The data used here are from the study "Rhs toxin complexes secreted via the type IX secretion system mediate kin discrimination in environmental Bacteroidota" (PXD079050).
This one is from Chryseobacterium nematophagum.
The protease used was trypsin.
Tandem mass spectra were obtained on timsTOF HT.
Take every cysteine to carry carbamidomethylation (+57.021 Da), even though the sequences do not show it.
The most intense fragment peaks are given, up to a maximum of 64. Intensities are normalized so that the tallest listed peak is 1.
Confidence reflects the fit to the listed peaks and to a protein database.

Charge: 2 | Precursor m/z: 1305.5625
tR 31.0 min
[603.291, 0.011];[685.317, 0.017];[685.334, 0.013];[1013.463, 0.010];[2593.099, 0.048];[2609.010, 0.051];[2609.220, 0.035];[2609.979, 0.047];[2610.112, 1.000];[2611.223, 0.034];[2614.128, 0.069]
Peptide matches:
#1 GNNVFAYEDSGNQNSPGSSPDGGPSR - low, 60%
Precursor neutral mass: 2609.110 Da
Peak assignments: 603.291 (b6); 685.334 (y7); 1013.463 (y11); 2610.112 (prec)